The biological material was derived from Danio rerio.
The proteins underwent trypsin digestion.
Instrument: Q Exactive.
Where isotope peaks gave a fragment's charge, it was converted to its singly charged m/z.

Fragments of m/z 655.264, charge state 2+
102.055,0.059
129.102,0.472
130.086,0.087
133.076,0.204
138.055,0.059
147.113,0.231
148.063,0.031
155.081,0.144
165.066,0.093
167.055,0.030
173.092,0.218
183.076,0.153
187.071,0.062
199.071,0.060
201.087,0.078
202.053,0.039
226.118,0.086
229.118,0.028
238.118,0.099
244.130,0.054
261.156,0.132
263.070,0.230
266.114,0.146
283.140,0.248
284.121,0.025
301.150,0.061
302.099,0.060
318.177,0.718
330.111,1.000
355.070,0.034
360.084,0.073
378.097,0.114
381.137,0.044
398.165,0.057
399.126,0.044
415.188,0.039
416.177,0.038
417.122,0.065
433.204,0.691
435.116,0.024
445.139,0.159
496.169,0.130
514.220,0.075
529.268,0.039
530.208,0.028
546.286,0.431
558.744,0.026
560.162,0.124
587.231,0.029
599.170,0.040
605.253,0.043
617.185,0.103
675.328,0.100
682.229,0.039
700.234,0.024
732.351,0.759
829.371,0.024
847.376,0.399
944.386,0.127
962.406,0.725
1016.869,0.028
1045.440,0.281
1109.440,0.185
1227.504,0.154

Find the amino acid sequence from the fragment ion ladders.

Precursor m/z = 655.264, charge = 2+, neutral mass = 1308.513 Da.

Reading from the C-terminal end, the y series starts at water plus a proton (19.018):
y1 147.113: +128.095 = K
y2 261.156: +114.043 = N
y3 318.177: +57.021 = G
y4 433.204: +115.027 = D
y5 546.286: +113.082 = L/I
y6 675.328: +129.042 = E
y7 732.351: +57.023 = G
y8 847.376: +115.025 = D
y9 962.406: +115.030 = D
y10 1109.440: +147.034 = M(+15.99)
Step from the final y ion to the whole peptide (MH+): 200.08 = maybe A + E; order not shown

These steps get as far as <gap 200.08>M(ox)DDGELDGNK, leaving the gaps open. L is written for L/I.

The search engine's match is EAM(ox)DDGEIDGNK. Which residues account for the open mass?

200.08 = EA (calculated 200.080)
The peptide's calculated mass is 1308.514 Da.

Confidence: 0.99
Peak labels: 102.055 a1; 129.102 y1-H2O; 130.086 y1-NH3; 147.113 y1; 173.092 a2; 183.076 b2-H2O; 187.071 int(GE); 201.087 b2; 229.118 int(ID); 244.130 y2-NH3; 261.156 y2; 263.070 int(M(ox)D); 284.121 b3-CH4SO; 301.150 y3-NH3; 302.099 int(DGE); 318.177 y3; 330.111 b3-H2O; 378.097 int(M(ox)DD); 416.177 y4-NH3; 417.122 int(DDGE); 433.204 y4; 435.116 int(M(ox)DDG); 445.139 b4-H2O; 546.286 y5; 560.162 b5-H2O; 617.185 b6-H2O; 675.328 y6; 732.351 y7; 829.371 y8-H2O; 847.376 y8; 944.386 y9-H2O; 962.406 y9; 1045.440 y10-CH4SO; 1109.440 y10